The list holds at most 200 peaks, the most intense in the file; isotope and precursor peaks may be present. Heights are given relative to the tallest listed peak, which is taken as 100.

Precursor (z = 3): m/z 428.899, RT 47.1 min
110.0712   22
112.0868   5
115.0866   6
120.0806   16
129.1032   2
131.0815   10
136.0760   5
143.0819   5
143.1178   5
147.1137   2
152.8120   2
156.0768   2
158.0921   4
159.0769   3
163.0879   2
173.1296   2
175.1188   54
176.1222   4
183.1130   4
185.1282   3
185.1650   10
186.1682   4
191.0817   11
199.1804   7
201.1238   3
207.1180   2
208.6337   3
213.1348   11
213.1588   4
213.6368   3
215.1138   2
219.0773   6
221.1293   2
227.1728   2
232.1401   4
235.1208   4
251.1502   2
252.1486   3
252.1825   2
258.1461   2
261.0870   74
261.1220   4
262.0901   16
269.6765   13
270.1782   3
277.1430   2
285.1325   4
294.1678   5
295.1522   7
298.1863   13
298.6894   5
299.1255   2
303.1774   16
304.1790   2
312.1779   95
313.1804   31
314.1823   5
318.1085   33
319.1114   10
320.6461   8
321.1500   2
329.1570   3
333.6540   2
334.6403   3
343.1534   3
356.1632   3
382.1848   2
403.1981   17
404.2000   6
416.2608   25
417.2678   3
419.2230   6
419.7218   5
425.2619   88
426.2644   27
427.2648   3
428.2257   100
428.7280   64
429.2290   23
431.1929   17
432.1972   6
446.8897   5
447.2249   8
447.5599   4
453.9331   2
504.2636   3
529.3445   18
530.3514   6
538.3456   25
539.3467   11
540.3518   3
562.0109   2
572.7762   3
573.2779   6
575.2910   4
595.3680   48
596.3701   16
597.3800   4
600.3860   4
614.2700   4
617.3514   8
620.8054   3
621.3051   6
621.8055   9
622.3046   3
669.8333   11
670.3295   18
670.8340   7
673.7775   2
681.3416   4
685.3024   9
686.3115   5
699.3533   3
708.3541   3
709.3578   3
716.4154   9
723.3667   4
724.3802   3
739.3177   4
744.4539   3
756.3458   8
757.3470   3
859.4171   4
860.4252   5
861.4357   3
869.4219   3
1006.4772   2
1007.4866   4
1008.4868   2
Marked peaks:
m/z 175.1188: y(1)
m/z 416.2608: y(4)
m/z 110.0712: imm(H)
m/z 529.3445: y(5)
m/z 303.1774: y(3)
m/z 120.0806: imm(F)
m/z 685.3024: b(7)
m/z 756.3458: b(8)
m/z 530.3514: y(5) iso1
m/z 112.0868: imm(R-17)
m/z 686.3115: b(7) iso1
m/z 176.1222: y(1) iso1
m/z 158.0921: y(1)-17
m/z 232.1401: y(2)
m/z 739.3177: b(8)-17
m/z 614.2700: b(6)
m/z 600.3860: y(6)
m/z 334.6403: b(7)-17^2
m/z 417.2678: y(4) iso1
m/z 343.1534: b(7)^2
m/z 869.4219: b(9)
m/z 757.3470: b(8) iso1
m/z 208.6337: y(4)^2
m/z 215.1138: y(2)-17
m/z 299.1255: b(6)-17^2
m/z 304.1790: y(3) iso1
Peptide: GAHSFNAALLAGR (99%)
Molecular formula: C56H89N19O16
Monoisotopic mass: 1283.6735 Da
Bond coverage: 7 of 12
Observed mass: 1283.675 Da
Residues the ladder does not order: G1-N6

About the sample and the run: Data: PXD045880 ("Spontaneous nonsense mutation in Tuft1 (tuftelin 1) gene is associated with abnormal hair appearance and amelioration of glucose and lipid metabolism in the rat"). Sample source (organism): Rattus norvegicus. Experimental condition: strain: BXH6 recombinant inbred; material: liver; genotype: Tuft1 nonsense mutant. enzyme=trypsin. Spectra from Orbitrap Exploris 480, fragmentation method HCD.